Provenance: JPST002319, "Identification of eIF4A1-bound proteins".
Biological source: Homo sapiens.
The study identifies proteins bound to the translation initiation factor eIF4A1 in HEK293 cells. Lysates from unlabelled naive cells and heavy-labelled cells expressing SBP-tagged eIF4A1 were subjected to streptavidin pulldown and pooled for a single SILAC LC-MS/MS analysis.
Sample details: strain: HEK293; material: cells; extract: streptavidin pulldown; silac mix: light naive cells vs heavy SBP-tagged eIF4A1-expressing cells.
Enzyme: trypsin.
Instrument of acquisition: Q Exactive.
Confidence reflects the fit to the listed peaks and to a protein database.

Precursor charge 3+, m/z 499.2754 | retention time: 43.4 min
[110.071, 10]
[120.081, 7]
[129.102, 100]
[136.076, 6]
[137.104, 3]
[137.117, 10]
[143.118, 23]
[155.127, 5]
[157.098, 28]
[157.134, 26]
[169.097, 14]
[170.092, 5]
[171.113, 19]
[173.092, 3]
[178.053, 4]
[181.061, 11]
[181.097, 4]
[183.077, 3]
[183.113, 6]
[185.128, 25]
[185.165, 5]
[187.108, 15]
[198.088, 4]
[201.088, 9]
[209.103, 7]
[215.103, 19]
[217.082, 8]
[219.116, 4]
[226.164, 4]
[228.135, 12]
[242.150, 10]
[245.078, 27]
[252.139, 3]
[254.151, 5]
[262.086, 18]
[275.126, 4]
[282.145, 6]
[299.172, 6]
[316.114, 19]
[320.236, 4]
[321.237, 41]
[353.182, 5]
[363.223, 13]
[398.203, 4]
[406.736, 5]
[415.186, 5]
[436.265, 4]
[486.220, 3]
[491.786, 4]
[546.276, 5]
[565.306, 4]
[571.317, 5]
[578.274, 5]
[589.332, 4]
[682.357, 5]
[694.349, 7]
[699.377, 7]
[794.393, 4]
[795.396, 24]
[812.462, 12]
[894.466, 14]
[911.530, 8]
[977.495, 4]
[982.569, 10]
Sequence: VDEAVAVLQAHHAK[Label:13C(6)15N(2)] - confident, 99%
Modifications: a heavy SILAC label on K14
Precursor error: +0.6 ppm
Matched intensity: 19%
Bond coverage: 10 of 13
Protein: Polyadenylate-binding protein 4 (PABPC4, Q13310)
Organism: Homo sapiens
Neutral mass: 1494.804 Da
Order not fixed by the main ion series: V1-D2, E3-A4, A10-H11
Ion assignments: {"110.071": "imm(H)", "137.117": "y1-H2O", "155.127": "y1", "187.108": "a2", "215.103": "b2", "226.164": "y2", "363.223": "y3", "406.736": "y7^2", "415.186": "b4", "491.786": "y9^2", "571.317": "y5", "682.357": "y6-NH3", "699.377": "y6", "812.462": "y7", "911.530": "y8", "982.569": "y9"}